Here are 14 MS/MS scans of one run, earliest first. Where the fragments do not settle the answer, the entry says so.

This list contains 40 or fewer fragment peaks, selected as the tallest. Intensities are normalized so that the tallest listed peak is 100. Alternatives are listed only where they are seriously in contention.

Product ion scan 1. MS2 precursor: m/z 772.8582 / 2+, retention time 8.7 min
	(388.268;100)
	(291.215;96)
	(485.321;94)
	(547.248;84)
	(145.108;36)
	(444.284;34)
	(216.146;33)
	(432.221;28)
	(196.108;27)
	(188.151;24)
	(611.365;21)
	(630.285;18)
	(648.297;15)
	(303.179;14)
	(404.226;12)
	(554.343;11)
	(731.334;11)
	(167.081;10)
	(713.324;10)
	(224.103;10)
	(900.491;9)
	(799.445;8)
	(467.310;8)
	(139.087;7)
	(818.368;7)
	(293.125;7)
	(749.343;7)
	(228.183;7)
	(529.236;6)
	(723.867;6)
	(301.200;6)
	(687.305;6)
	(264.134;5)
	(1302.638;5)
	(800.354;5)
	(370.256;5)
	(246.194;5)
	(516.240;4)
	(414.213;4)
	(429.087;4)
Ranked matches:
  (+144.10)-ASEDTTSGS(+79.97)PPK(+144.10) [0.98]
Theoretical neutral mass: 1543.7011 Da | From protein: Apoptosis inhibitor 5 (API5, Q9BZZ5)
Identified fragments:
291.215  y1
388.268  y2
485.321  y3
216.146  b1
303.179  b2
432.221  b3
547.248  b4
648.297  b5
749.343  b6
370.256  y2-H2O
467.310  y3-H2O
554.343  y4-H3PO4
611.365  y5-H3PO4
799.445  y7-H3PO4
900.491  y8-H3PO4
414.213  b3-H2O
529.236  b4-H2O
630.285  b5-H2O
731.334  b6-H2O
818.368  b7-H2O
188.151  a1
404.226  a3
723.867  prec-H3PO4++
145.108  tag ion

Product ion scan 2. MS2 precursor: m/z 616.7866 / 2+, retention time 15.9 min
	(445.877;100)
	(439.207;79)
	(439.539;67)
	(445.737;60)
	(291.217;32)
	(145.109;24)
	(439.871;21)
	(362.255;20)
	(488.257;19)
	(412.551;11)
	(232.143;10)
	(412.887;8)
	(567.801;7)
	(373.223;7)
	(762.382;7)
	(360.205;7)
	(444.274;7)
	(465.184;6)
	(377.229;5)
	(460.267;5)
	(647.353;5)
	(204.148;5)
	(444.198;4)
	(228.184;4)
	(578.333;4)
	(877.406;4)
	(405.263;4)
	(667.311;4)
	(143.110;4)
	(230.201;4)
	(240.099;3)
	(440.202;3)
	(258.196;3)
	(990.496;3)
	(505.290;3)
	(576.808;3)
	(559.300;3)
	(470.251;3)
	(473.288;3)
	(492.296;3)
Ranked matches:
  (+144.10)-LDDS(+79.97)SEAK(+144.10) [0.90]
  (+144.10)-LDDSS(+79.97)EAK(+144.10) [0.05]
Theoretical neutral mass: 1231.5577 Da | From protein: DNA excision repair protein ERCC-6-like (ERCC6L, Q2NKX8)
Identified fragments under the best match:
291.217  y1
362.255  y2
578.333  y4
258.196  b1
373.223  b2
473.288  y3-H2O
647.353  y5-H3PO4
762.382  y6-H3PO4
877.406  y7-H3PO4
439.207  y7-H3PO4++
230.201  a1
567.801  prec-H3PO4++
145.109  tag ion

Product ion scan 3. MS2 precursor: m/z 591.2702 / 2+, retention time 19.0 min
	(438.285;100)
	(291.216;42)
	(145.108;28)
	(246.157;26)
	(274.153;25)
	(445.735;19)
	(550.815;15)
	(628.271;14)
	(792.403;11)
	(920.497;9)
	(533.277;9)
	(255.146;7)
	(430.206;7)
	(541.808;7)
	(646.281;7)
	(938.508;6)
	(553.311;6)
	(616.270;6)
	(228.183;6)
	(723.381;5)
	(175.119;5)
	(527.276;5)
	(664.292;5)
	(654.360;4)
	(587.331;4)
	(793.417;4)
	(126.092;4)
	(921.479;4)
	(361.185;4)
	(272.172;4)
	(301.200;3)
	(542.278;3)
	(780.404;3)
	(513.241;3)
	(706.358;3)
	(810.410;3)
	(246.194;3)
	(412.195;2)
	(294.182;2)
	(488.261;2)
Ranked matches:
  (+144.10)-ESS(+79.97)TDFK(+144.10) [0.95]
Theoretical neutral mass: 1180.5257 Da | From protein: Sulfate transporter (SLC26A2, P50443)
Identified fragments:
291.216  y1
438.285  y2
553.311  y3
654.360  y4
274.153  b1
361.185  b2
723.381  y5-H3PO4
810.410  y6-H3PO4
430.206  b3-H3PO4
646.281  b5-H3PO4
246.157  a1
542.278  prec-H3PO4++
145.108  tag ion

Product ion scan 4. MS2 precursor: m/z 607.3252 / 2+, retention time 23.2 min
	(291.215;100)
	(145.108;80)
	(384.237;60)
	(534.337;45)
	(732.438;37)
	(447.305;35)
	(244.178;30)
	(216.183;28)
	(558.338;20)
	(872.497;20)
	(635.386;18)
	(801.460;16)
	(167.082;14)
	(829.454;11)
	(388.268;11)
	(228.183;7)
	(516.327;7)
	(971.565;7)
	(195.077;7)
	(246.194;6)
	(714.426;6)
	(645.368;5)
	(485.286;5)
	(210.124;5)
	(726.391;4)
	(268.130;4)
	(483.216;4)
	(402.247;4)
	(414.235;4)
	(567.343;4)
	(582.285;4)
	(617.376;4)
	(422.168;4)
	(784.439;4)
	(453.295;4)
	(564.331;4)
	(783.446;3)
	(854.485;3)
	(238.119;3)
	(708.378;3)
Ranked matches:
  (+144.10)-VAS(+79.97)PTSGVK(+144.10) [0.99]
Theoretical neutral mass: 1212.6359 Da | From protein: Insulin receptor substrate 2 (IRS2, Q9Y4H2)
Identified fragments:
291.215  y1
447.305  y3
534.337  y4
635.386  y5
732.438  y6
244.178  b1
516.327  y4-H2O
617.376  y5-H2O
714.426  y6-H2O
801.460  y7-H3PO4
872.497  y8-H3PO4
384.237  b3-H3PO4
726.391  b7-H3PO4
216.183  a1
558.338  prec-H3PO4++
145.108  tag ion

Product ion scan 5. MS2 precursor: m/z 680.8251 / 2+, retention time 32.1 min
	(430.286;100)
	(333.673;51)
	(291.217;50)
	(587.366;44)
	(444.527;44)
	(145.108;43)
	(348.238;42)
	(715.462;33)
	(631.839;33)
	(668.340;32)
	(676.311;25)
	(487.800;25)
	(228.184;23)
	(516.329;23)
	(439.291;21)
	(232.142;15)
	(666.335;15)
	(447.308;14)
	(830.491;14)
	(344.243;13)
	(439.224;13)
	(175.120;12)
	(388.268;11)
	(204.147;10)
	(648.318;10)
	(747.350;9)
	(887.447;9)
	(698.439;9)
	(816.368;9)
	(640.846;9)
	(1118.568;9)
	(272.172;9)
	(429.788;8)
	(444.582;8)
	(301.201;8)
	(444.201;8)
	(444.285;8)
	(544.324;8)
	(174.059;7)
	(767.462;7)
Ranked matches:
  (+42.01)-MDDK(+144.10)AS(+79.97)VGK(+144.10) [0.99]
Theoretical neutral mass: 1359.6349 Da | From protein: Rab GTPase-activating protein 1 (RABGAP1, Q9Y3P9)
Identified fragments:
291.217  y1
348.238  y2
447.308  y3
174.059  b1
676.311  b4
747.350  b5
516.329  y4-H3PO4
587.366  y5-H3PO4
487.800  y7-H3PO4++
816.368  b6-H3PO4
648.318  a4
631.839  prec-H3PO4++
344.243  int K(+144.10)A
145.108  tag ion

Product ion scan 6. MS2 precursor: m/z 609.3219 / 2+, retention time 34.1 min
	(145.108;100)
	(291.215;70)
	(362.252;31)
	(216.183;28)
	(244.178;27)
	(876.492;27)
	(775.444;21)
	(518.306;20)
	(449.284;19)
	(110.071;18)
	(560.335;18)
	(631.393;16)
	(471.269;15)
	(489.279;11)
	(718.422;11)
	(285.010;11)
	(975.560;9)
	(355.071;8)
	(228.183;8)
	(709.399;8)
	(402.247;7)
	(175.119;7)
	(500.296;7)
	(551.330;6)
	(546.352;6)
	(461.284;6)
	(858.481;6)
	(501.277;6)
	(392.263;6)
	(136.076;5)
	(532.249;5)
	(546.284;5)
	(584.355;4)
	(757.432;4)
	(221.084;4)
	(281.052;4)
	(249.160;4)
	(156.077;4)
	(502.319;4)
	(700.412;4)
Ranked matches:
  (+144.10)-VTGSLS(+79.97)SAK(+144.10) [0.95]
Theoretical neutral mass: 1216.6308 Da | From protein: Flap endonuclease 1 (FEN1, P39748)
Identified fragments:
291.215  y1
362.252  y2
449.284  y3
244.178  b1
402.247  b3
489.279  b4
518.306  y4-H3PO4
631.393  y5-H3PO4
718.422  y6-H3PO4
775.444  y7-H3PO4
876.492  y8-H3PO4
471.269  b4-H2O
584.355  b5-H2O
216.183  a1
461.284  a4
560.335  prec-H3PO4++
145.108  tag ion

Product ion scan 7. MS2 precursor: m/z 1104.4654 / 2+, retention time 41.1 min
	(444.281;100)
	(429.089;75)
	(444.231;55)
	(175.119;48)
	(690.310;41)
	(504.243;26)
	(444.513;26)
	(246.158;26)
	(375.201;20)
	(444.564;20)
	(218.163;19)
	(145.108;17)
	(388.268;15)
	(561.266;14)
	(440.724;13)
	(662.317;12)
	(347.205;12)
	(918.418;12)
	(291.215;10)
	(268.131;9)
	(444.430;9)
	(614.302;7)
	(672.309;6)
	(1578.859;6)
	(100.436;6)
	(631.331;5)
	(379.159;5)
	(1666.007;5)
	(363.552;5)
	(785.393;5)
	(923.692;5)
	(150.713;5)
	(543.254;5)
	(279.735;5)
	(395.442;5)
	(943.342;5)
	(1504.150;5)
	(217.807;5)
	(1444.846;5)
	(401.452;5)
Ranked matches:
  (+144.10)-TEEGEIDYS(+79.97)AEEGENRR [0.55]
  (+144.10)-TEEGEIDY(+79.97)SAEEGENRR [0.45]
From protein: Heterogeneous nuclear ribonucleoprotein L-like (HNRNPLL, Q8WVV9)
Identified fragments under the best match:
175.119  y1
631.331  y5
246.158  b1
375.201  b2
504.243  b3
561.266  b4
690.310  b5
918.418  b7
614.302  y5-NH3
543.254  b4-H2O
218.163  a1
347.205  a2
662.317  a5
145.108  tag ion

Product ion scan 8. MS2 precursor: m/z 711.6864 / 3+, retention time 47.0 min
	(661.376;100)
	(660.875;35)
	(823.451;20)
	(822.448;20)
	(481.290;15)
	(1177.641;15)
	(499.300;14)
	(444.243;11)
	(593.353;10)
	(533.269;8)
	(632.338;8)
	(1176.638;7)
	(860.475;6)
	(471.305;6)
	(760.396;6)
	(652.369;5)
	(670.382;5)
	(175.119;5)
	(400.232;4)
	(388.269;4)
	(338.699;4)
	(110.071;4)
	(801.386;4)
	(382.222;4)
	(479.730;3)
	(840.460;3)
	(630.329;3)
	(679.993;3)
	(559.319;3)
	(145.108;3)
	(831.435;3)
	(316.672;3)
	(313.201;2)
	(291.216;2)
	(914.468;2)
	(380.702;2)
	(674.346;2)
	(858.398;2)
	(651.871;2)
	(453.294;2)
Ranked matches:
  (+144.10)-TDTAVQATGSVPST(+79.97)PIAHR [0.90]
  (+144.10)-TDTAVQATGSVPS(+79.97)TPIAHR [0.05]
Theoretical neutral mass: 2132.0385 Da | From protein: Nuclear distribution protein nudE homolog 1 (NDE1, Q9NXR1)
Identified fragments under the best match:
175.119  y1
593.353  y5
479.730  y8++
533.269  b4
632.338  b5
760.396  b6
831.435  b7
338.699  y6-H3PO4++
860.475  y8-H3PO4
914.468  b8-H2O
110.071  immonium H
145.108  tag ion

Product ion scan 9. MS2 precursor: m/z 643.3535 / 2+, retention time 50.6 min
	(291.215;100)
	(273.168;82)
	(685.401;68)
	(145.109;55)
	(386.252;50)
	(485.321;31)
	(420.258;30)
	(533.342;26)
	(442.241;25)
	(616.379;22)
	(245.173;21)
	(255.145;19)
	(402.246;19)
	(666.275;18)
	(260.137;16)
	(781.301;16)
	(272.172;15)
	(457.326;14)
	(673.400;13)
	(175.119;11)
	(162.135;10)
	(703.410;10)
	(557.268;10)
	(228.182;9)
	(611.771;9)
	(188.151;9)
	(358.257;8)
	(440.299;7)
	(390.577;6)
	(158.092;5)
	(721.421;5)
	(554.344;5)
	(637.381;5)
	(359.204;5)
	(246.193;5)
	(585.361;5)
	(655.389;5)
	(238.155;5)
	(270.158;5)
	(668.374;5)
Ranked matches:
  (+144.10)-QLVST(+79.97)LEK(+144.10) [0.70]
  (+144.10)-QLVS(+79.97)TLEK(+144.10) [0.25]
From protein: Myosin-14 (MYH14, Q7Z406)
Identified fragments under the best match:
291.215  y1
420.258  y2
533.342  y3
273.168  b1
386.252  b2
485.321  b3
402.246  y2-H2O
616.379  y4-H3PO4
703.410  y5-H3PO4
554.344  b4-H2O
655.389  b5-H3PO4
245.173  a1
358.257  a2
457.326  a3
145.109  tag ion

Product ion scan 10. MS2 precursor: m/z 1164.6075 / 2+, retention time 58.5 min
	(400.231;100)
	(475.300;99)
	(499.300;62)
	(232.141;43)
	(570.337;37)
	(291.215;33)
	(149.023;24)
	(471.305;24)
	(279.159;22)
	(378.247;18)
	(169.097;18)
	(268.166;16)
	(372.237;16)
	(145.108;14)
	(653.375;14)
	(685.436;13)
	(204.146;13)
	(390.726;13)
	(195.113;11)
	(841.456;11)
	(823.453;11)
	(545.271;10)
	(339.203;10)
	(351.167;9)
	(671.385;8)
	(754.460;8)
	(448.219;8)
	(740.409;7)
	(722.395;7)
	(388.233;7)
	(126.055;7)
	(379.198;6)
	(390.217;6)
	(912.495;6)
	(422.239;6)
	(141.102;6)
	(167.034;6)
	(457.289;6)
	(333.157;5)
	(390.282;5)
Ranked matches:
  (+144.10)-SPAVATSTAAPPPPSS(+79.97)PLPSK(+144.10) [0.85]
  (+144.10)-SPAVATS(+79.97)TAAPPPPSSPLPSK(+144.10) [0.05]
Theoretical neutral mass: 2327.2018 Da | From protein: Ubiquitin-associated protein 2-like (UBAP2L, Q14157)
Identified fragments under the best match:
291.215  y1
378.247  y2
475.300  y3
685.436  y5
232.141  b1
400.231  b3
499.300  b4
570.337  b5
671.385  b6
457.289  y3-H2O
754.460  y6-H3PO4
653.375  b6-H2O
740.409  b7-H2O
841.456  b8-H2O
912.495  b9-H2O
204.146  a1
372.237  a3
471.305  a4
141.102  int PA-CO
169.097  int PA
195.113  int PP
268.166  int PAV
339.203  int PAVA
379.198  int PPPS
145.108  tag ion

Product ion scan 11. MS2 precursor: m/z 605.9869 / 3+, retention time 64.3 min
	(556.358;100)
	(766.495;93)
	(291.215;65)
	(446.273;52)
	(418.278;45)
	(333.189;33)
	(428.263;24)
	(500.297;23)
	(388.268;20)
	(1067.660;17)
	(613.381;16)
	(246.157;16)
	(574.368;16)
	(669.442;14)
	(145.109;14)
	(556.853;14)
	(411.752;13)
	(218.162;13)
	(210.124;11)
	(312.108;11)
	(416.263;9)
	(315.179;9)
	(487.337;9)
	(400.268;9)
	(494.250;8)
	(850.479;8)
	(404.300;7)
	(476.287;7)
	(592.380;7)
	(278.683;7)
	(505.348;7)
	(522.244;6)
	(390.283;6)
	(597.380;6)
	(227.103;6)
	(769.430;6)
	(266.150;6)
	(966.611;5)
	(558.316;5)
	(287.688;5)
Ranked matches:
  (+144.10)-AIGGGLS(+79.97)SVGGGSSTIK(+144.10) [0.50]
  (+144.10)-AIGGGLSS(+79.97)VGGGSSTIK(+144.10) [0.45]
Identified fragments under the best match:
291.215  y1
404.300  y2
505.348  y3
592.380  y4
850.479  y8
500.297  b5
613.381  b6
487.337  y3-H2O
574.368  y4-H2O
287.688  y4-H2O++
769.430  b8-H3PO4
145.109  tag ion

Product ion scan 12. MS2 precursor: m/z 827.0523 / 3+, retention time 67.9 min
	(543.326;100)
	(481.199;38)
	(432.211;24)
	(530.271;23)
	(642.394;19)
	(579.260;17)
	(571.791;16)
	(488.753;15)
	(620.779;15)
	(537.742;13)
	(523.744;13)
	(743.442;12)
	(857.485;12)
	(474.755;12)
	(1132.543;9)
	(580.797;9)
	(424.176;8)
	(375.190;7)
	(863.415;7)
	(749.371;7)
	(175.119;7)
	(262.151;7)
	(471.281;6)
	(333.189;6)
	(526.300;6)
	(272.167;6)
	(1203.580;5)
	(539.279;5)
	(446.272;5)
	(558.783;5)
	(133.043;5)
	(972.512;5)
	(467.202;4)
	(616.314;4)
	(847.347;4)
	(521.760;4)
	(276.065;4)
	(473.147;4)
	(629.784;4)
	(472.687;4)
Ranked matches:
  (+144.10)-T(+79.97)RSYDNLTTAC(+57.02)DNTVPLASR [0.55]
  (+144.10)-TRS(+79.97)YDNLTTAC(+57.02)DNTVPLASR [0.45]
From protein: Phosphatidylinositol-3,5-bisphosphate 3-phosphatase MTMR3 (MTMR3, Q13615)
Identified fragments under the best match:
175.119  y1
262.151  y2
333.189  y3
446.272  y4
543.326  y5
272.167  y5++
642.394  y6
743.442  y7
857.485  y8
972.512  y9
1132.543  y10
1203.580  y11
847.347  b5
424.176  b5++
481.199  b6++
537.742  b7++
526.300  y5-NH3
471.281  b3-H3PO4
749.371  b5-H3PO4
375.190  b5-H3PO4++
863.415  b6-H3PO4
432.211  b6-H3PO4++
472.687  b6-NH3++
488.753  b7-H3PO4++
539.279  b8-H3PO4++
579.260  b8-H2O++
629.784  b9-H2O++
276.065  int C(+57.02)D
133.043  immonium C(cam)

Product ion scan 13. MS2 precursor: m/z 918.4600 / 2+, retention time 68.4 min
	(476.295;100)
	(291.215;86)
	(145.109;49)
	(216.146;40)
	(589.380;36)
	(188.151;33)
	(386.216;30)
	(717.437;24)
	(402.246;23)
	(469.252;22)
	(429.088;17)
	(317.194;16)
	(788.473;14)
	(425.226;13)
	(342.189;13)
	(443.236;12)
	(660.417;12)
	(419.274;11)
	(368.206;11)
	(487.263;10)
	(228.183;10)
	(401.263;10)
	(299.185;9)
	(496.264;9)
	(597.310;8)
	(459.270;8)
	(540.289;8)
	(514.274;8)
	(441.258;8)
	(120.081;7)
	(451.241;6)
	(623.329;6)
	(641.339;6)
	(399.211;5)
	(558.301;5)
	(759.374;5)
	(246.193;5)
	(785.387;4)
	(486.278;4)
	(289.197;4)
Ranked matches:
  (+144.10)-ATS(+79.97)TATSGFAGAIGQK(+144.10) [0.60]
  (+144.10)-ATST(+79.97)ATSGFAGAIGQK(+144.10) [0.30]
  (+144.10)-ATSTAT(+79.97)SGFAGAIGQK(+144.10) [0.05]
From protein: Peroxisomal multifunctional enzyme type 2 (HSD17B4, P51659)
Identified fragments under the best match:
291.215  y1
419.274  y2
476.295  y3
589.380  y4
660.417  y5
717.437  y6
788.473  y7
216.146  b1
317.194  b2
401.263  y2-H2O
402.246  y2-NH3
459.270  y3-NH3
299.185  b2-H2O
386.216  b3-H3PO4
487.263  b4-H3PO4
558.301  b5-H3PO4
188.151  a1
289.197  a2
120.081  immonium F
145.109  tag ion

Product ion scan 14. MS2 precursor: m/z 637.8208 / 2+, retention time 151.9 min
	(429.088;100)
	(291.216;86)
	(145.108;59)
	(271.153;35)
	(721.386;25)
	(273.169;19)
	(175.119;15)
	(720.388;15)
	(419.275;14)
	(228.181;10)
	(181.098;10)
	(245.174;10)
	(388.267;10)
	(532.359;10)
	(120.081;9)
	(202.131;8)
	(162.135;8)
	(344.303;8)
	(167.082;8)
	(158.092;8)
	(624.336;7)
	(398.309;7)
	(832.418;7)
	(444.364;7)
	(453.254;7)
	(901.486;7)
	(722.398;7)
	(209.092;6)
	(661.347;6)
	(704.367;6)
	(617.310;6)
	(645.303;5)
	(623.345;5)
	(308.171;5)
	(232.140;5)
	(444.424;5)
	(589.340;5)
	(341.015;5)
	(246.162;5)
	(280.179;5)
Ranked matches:
  (+144.10)-GS(+79.97)PGGYLGAK(+144.10) [0.99]
Theoretical neutral mass: 1273.6311 Da | From protein: Glycylpeptide N-tetradecanoyltransferase 2 (NMT2, O60551)
Identified fragments:
291.216  y1
419.275  y3
532.359  y4
202.131  b1
271.153  b2-H3PO4
645.303  b6-H3PO4
145.108  tag ion

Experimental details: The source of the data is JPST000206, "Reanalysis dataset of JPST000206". Species: Homo sapiens. IMAC phosphopeptide enrichment, iTRAQ labelling (metastatic 116/117, parent 114/115), SCX fractionation, reversed-phase LC-MS/MS on LTQ Orbitrap Velos with HCD or CID fragmentation. Sample details: strain: HCT116; material: cells; extract: IMAC phosphopeptide enrichment; itraq mix: metastatic clone (116, 117) and non-metastatic parent clone (114, 115). Enzyme used for proteolysis: trypsin. The measurements were made on LTQ Orbitrap Velos.